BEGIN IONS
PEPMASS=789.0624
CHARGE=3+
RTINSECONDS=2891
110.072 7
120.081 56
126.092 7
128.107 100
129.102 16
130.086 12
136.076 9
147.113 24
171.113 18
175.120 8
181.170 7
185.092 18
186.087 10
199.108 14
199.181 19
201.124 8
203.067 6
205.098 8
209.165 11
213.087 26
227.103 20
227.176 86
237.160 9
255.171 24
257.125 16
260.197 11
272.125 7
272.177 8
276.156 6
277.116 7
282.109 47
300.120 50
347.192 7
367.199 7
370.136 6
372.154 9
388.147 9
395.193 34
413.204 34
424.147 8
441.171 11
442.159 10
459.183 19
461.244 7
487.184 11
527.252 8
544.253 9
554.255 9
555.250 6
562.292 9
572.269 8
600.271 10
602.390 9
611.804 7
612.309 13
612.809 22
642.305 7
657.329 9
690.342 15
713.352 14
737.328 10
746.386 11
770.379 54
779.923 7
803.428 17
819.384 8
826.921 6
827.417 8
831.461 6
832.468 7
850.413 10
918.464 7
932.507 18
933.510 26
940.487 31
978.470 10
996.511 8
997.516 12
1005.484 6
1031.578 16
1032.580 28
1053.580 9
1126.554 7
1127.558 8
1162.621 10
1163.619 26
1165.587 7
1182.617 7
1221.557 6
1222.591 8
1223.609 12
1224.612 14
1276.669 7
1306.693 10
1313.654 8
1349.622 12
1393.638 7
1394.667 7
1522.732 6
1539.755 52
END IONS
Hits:
1. [Acetyl]-LVSDGQALPEMEIHLQTNAEK 85%
PTMs: acetylation on the N-terminus
Mass error: +0.9 ppm
Matched intensity: 41%
Organism: Homo sapiens
Order not shown by the fragments: L1-V2, S3-Q6, P9-E10
Peak assignments: [(147.11, "y1"), (276.16, "y2"), (347.19, "y3"), (461.24, "y4"), (562.29, "y5"), (690.34, "y6"), (803.43, "y7"), (940.49, "y8"), (1053.58, "y9"), (1182.62, "y10"), (1313.65, "y11"), (657.33, "y11²⁺"), (1539.76, "y13"), (770.38, "y13²⁺"), (826.92, "y14²⁺"), (255.17, "b2"), (642.31, "b6"), (713.35, "b7"), (129.10, "y1-H2O"), (130.09, "y1-NH3"), (1165.59, "y10-NH3"), (1522.73, "y13-NH3"), (237.16, "b2-H2O"), (128.11, "a1"), (227.18, "a2"), (257.13, "GQA internal"), (372.15, "DGQA internal"), (388.15, "SDGQ internal"), (487.18, "PEME internal"), (600.27, "PEMEI internal"), (737.33, "PEMEIH internal"), (110.07, "imm(H)"), (827.42, "y14²⁺ iso1")]

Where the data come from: Source species: Homo sapiens. Conditions of this sample: strain: HEK293T; material: cells; treatment: bait: NME4. The enzyme used for digestion was trypsin. Instrument used: Q Exactive HF. Fragmentation used: HCD.